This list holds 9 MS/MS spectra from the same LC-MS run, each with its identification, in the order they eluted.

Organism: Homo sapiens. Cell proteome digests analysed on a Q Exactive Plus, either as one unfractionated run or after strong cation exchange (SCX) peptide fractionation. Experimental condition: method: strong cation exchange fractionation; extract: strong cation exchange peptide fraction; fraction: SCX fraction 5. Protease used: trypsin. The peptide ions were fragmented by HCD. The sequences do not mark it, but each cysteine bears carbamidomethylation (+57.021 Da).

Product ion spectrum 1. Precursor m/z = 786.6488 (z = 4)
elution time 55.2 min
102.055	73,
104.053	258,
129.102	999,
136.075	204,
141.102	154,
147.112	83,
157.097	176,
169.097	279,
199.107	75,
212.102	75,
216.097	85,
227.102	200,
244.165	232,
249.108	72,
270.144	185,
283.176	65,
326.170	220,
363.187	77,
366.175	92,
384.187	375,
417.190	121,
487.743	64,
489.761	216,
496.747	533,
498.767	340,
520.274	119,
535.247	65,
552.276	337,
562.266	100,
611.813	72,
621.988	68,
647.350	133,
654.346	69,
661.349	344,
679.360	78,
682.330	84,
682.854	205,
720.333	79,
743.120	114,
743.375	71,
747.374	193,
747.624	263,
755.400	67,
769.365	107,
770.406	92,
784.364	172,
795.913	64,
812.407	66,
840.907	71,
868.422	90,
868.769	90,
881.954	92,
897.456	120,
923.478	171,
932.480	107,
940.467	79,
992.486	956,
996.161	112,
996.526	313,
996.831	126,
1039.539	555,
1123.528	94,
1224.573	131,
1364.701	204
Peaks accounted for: [(102.06, "Imm-E"), (104.05, "Imm-M"), (129.10, "a2"), (147.11, "y1"), (157.10, "b2"), (216.10, "int. GTG"), (270.14, "int. PAT"), (283.18, "int. PGK"), (363.19, "y3"), (384.19, "int. PATN"), (487.74, "y9-H2O 2+"), (496.75, "y9 2+"), (552.28, "int. PATNPA"), (562.27, "y10 2+"), (661.35, "y6-H2O"), (679.36, "y6"), (720.33, "y14 2+"), (747.37, "y32 4+"), (747.62, "y32 4+ 13C"), (784.36, "y16 2+"), (812.41, "y26 3+"), (840.91, "y17 2+"), (897.46, "y18 2+"), (992.49, "y9"), (996.16, "y32 3+"), (1123.53, "y10"), (1224.57, "y11")]
Sequence: GVPATNPAPGKGTGSGLIGASGATMPTDTSKSEK selected as M+1
Estimated confidence: 0.90
Other candidates: none in contention

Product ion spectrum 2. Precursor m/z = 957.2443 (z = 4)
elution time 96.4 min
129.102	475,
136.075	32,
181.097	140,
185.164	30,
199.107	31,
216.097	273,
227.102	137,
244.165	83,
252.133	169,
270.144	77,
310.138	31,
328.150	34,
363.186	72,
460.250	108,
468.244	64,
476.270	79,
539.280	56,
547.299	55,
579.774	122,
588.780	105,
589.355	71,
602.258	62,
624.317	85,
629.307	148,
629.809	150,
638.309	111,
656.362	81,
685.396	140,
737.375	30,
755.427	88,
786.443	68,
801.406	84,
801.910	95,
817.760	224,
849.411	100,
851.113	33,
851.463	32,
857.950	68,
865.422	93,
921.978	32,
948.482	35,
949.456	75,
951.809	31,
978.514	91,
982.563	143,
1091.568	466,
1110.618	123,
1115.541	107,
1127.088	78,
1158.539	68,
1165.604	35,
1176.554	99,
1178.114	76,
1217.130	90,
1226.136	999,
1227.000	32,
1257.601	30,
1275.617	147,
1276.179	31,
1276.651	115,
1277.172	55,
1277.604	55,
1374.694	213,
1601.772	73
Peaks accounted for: [(181.10, "int. TP-H2O"), (199.11, "int. TP"), (216.10, "b2"), (227.10, "int. PE"), (252.13, "int. PTA-H2O"), (270.14, "int. PTA"), (310.14, "int. TPE-H2O"), (328.15, "int. TPE"), (460.25, "y4"), (468.24, "int. PELQ"), (547.30, "y10-NH3 2+"), (579.77, "b11-H2O 2+"), (588.78, "b11 2+"), (602.26, "b6-H2O"), (629.31, "b12-H2O 2+"), (629.81, "b12-H2O 2+ 13C"), (638.31, "b12 2+"), (685.40, "y6"), (786.44, "y7"), (801.41, "y15 2+"), (801.91, "y15 2+ 13C"), (817.76, "y23 3+"), (849.41, "b8"), (857.95, "y16 2+"), (921.98, "y17 2+"), (978.51, "y18 2+"), (982.56, "y9"), (1091.57, "y20 2+"), (1110.62, "y10"), (1127.09, "y21 2+"), (1158.54, "b11-H2O"), (1176.55, "b11"), (1217.13, "y23-H2O 2+"), (1226.14, "y23 2+"), (1257.60, "b12-H2O"), (1275.62, "b12"), (1374.69, "b13")]
Sequence: TNMSSVKTPETVVPTAPELQISTSTDQPVTPKPTSR selected as M+1
Estimated confidence: 0.90
Other candidates: none in contention

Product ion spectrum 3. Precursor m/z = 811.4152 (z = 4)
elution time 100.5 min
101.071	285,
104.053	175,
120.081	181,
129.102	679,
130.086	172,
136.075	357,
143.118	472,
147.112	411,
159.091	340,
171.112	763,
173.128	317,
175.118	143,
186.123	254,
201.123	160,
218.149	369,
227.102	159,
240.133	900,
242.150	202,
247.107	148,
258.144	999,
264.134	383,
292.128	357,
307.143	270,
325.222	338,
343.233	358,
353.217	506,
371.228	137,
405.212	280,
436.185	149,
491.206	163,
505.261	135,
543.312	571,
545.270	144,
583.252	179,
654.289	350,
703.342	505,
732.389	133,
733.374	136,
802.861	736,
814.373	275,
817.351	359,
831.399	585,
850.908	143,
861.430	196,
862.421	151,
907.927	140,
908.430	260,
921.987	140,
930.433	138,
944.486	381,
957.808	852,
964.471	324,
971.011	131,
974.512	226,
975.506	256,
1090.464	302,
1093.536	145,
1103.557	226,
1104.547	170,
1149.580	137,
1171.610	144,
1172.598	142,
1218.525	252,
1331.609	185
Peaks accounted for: [(101.07, "Imm-Q"), (120.08, "Imm-F"), (129.10, "y1-H2O"), (130.09, "y1-NH3"), (143.12, "a2"), (147.11, "y1"), (171.11, "b2"), (201.12, "y2-NH3"), (218.15, "y2"), (227.10, "int. PE"), (240.13, "b3-H2O"), (242.15, "int. LQ"), (258.14, "b3"), (343.23, "a4"), (353.22, "b4-H2O"), (371.23, "b4"), (543.31, "y5"), (545.27, "int. PGDFK"), (703.34, "y6"), (814.37, "y7-NH3"), (831.40, "y7"), (944.49, "y8"), (957.81, "y27 3+"), (971.01, "y19 2+"), (1149.58, "b23 2+"), (1171.61, "y11"), (1172.60, "b11")]
Sequence: VASLPGDFKQEEVGGVKEEAGGLLQCPEVAK selected as M+1
Estimated confidence: 0.90
Other candidates: none in contention

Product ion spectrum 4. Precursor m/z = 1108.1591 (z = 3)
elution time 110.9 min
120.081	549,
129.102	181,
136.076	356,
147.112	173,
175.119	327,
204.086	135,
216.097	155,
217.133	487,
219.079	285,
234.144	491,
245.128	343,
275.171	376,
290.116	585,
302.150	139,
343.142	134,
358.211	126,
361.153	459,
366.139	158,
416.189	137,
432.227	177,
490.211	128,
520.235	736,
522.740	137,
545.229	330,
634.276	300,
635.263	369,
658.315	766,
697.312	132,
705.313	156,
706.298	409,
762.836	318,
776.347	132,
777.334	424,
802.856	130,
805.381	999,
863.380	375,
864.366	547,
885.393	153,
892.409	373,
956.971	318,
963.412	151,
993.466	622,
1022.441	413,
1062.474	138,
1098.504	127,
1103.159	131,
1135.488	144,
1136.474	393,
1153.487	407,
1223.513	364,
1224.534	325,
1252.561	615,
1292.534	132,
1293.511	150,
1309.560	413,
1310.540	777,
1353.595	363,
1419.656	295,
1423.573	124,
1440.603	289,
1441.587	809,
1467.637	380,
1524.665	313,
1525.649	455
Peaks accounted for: [(120.08, "Imm-F"), (129.10, "y1-H2O"), (147.11, "y1"), (216.10, "int. TN"), (217.13, "int. PF-CO"), (219.08, "int. MS"), (234.14, "y2"), (245.13, "int. PF"), (302.15, "int. GPF"), (343.14, "int. TCV-H2O"), (358.21, "int. PFI"), (361.15, "int. TCV"), (416.19, "b4"), (520.24, "y5"), (545.23, "b5"), (635.26, "y6"), (658.32, "b6"), (706.30, "y7"), (762.84, "b14 2+"), (777.33, "y8"), (802.86, "b15-NH3 2+"), (805.38, "b7"), (864.37, "y9"), (892.41, "b8"), (993.47, "b9"), (1022.44, "y11"), (1135.49, "b10-H2O"), (1136.47, "y12"), (1153.49, "b10"), (1223.51, "y13"), (1252.56, "b11"), (1292.53, "y14-H2O"), (1293.51, "y14-NH3"), (1310.54, "y14"), (1353.60, "b12"), (1423.57, "y15-H2O"), (1441.59, "y15"), (1467.64, "b13"), (1524.67, "b14")]
Sequence: RGSDELFSTCVTNGPFIMSSNSASAAN(deam)GNDSK
Estimated confidence: 0.98
Other candidates: none in contention
Mass error: +1.2 ppm

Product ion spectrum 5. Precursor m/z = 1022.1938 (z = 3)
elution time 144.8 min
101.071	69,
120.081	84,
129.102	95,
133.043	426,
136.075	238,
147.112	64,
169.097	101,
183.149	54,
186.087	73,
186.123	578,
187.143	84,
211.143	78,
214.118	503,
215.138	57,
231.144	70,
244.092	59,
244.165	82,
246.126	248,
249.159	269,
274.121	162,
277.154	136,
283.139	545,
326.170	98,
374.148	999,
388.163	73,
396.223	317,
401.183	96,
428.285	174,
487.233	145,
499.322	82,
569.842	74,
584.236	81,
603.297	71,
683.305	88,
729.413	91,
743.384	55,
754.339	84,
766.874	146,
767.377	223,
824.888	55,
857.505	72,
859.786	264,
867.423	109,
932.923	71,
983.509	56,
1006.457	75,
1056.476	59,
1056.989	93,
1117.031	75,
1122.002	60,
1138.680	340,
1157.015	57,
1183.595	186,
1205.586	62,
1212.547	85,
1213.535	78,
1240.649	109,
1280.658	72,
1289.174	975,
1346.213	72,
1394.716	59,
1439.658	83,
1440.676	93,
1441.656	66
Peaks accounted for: [(101.07, "Imm-Q"), (129.10, "y1-H2O"), (133.04, "Imm-C(cam)"), (147.11, "y1"), (169.10, "int. PA"), (183.15, "int. LP-CO"), (186.12, "a2"), (187.14, "int. LT-CO"), (211.14, "int. LP"), (214.12, "b2"), (215.14, "int. LT"), (244.09, "int. DQ"), (246.13, "int. CL-CO"), (274.12, "int. CL"), (374.15, "b3"), (396.22, "int. QVPA"), (428.29, "y4"), (487.23, "b4"), (499.32, "y5"), (569.84, "y11 2+"), (584.24, "int. PPEME"), (683.31, "int. PPEMEV"), (729.41, "y7"), (857.51, "y8"), (1138.68, "y11"), (1240.65, "y23 2+"), (1280.66, "y24-NH3 2+"), (1289.17, "y24 2+")]
Sequence: NVCLPPEMEVALTEDQVPALKTEAPLAK selected as M+1
Estimated confidence: 0.90
Other candidates: none in contention

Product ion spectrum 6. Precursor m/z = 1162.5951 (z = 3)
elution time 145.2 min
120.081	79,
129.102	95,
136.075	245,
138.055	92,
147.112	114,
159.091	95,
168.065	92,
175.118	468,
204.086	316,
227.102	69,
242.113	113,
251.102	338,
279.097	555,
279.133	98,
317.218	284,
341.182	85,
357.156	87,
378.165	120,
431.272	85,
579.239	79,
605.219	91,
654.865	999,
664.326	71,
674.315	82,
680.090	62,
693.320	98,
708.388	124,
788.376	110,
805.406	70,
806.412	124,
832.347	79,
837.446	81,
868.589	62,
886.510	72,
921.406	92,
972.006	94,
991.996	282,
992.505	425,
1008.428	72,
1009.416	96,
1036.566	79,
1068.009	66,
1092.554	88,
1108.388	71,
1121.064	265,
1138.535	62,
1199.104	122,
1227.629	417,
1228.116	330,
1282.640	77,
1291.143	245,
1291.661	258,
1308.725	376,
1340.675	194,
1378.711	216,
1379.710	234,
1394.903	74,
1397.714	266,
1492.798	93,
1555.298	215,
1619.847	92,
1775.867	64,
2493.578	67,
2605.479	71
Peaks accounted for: [(136.08, "Imm-Y"), (175.12, "y1"), (251.10, "a2"), (279.10, "b2"), (378.17, "b3"), (431.27, "y3"), (579.24, "b5"), (654.87, "y11 2+"), (674.32, "b6-H2O"), (788.38, "b7-NH3"), (805.41, "b7"), (886.51, "y7"), (1092.55, "y20 2+"), (1121.06, "y21 2+"), (1199.10, "y23 2+"), (1282.64, "y25-H2O 2+"), (1308.73, "y11"), (1397.71, "y27 2+")]
Sequence: DYVNSLLVQGGVGSLPGTSN(deam)SMPPLDVENIQKR
Estimated confidence: 0.90
Other candidates: none in contention
Mass error: +3.6 ppm

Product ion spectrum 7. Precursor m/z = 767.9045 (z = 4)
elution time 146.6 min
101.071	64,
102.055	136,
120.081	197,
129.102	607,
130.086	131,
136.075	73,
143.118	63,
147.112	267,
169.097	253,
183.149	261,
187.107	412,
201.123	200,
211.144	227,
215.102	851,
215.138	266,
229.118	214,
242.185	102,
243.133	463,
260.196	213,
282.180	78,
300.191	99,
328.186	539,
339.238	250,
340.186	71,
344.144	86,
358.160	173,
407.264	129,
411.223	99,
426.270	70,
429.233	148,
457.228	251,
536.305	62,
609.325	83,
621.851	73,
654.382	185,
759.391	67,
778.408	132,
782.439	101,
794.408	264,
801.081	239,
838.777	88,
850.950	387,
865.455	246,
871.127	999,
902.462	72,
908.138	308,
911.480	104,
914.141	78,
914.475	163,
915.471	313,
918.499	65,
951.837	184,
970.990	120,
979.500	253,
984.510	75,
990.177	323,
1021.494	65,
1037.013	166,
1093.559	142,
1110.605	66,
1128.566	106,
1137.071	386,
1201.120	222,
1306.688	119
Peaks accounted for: [(101.07, "Imm-Q"), (102.06, "Imm-E"), (120.08, "Imm-F"), (129.10, "y1-H2O"), (130.09, "y1-NH3"), (147.11, "y1"), (183.15, "int. PL-CO"), (187.11, "a2"), (201.12, "int. SL"), (211.14, "int. PL"), (215.10, "b2"), (215.14, "int. LE-CO"), (229.12, "int. DL"), (242.19, "y2-H2O"), (243.13, "int. LE"), (260.20, "y2"), (300.19, "a3"), (328.19, "b3"), (339.24, "int. PLK"), (340.19, "int. LEP"), (358.16, "int. DLE"), (407.26, "y3"), (426.27, "int. PLKS"), (429.23, "a4"), (457.23, "b4"), (536.31, "y4"), (654.38, "int. PLKSLD"), (778.41, "y6"), (794.41, "y13 2+"), (801.08, "y20 3+"), (838.78, "y21 3+"), (850.95, "y14 2+"), (871.13, "y22 3+"), (914.14, "y23 3+"), (914.48, "y23 3+ 13C"), (915.47, "y15 2+"), (951.84, "y24 3+"), (970.99, "y16-NH3 2+"), (979.50, "y16 2+"), (990.18, "y25 3+"), (1021.49, "y8"), (1037.01, "y17 2+"), (1093.56, "y18 2+"), (1110.61, "b10"), (1128.57, "y19-NH3 2+"), (1137.07, "y19 2+"), (1201.12, "y20 2+")]
Sequence: VDLEPLKSLDQEIARPLENENQEFLK selected as M+1
Estimated confidence: 0.90
Other candidates: none in contention

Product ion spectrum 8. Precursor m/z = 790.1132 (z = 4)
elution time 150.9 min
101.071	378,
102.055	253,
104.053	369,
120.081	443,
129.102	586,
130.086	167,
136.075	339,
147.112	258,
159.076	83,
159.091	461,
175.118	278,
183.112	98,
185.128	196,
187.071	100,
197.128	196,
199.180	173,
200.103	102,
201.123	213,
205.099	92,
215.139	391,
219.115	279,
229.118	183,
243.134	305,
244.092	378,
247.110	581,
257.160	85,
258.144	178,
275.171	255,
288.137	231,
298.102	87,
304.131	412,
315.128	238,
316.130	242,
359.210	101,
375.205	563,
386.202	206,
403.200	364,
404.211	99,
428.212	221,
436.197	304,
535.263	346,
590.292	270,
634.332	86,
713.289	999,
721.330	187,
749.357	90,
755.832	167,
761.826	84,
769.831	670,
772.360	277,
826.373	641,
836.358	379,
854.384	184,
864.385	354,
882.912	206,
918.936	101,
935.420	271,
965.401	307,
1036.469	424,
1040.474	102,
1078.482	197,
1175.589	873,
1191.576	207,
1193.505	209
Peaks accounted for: [(101.07, "Imm-Q"), (102.06, "Imm-E"), (104.05, "Imm-M"), (129.10, "y1-H2O"), (130.09, "y1-NH3"), (147.11, "y1"), (159.09, "Imm-W"), (183.11, "b2-NH3"), (257.16, "y2-H2O"), (258.14, "y2-NH3"), (275.17, "y2"), (315.13, "int. AQD"), (386.20, "y3-H2O"), (404.21, "y3"), (428.21, "int. LAQD"), (590.29, "y4"), (713.29, "b12 2+"), (721.33, "y5"), (769.83, "b13 2+"), (826.37, "b14 2+"), (836.36, "y6"), (882.91, "b15 2+"), (965.40, "y7"), (1078.48, "y8"), (1193.51, "y9")]
Sequence: KADLHDEEDEQDILLAQDLEDMWEQK selected as M+1
Estimated confidence: 0.90
Other candidates: none in contention

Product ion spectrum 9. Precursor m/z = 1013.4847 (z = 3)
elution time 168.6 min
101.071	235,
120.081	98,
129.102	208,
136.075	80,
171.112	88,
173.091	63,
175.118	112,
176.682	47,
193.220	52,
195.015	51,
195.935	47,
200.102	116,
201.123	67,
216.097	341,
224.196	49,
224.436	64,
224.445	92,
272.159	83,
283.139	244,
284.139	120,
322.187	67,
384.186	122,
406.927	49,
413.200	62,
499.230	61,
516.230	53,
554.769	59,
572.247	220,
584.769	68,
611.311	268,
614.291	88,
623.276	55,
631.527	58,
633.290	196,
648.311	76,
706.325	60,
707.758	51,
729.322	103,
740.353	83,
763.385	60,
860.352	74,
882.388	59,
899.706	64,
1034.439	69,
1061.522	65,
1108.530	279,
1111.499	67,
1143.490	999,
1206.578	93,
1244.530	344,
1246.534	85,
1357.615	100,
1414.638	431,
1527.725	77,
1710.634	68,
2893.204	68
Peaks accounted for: [(101.07, "Imm-Q"), (120.08, "Imm-F"), (136.08, "Imm-Y"), (171.11, "int. LG"), (173.09, "int. TA"), (175.12, "y1"), (200.10, "int. AQ"), (216.10, "b2"), (272.16, "int. GLT"), (283.14, "int. NPA"), (284.14, "int. PW"), (322.19, "y2"), (384.19, "b4"), (572.25, "y8 2+"), (611.31, "b6"), (614.29, "y4"), (729.32, "y5"), (740.35, "b7"), (860.35, "y6"), (1111.50, "b11"), (1143.49, "y8"), (1244.53, "y9"), (1357.62, "y10"), (1414.64, "y11"), (1527.73, "y12")]
Sequence: TNPANIEGNAETAQVLGLTPWMDYEFR selected as M+1
Estimated confidence: 0.90
Other candidates: none in contention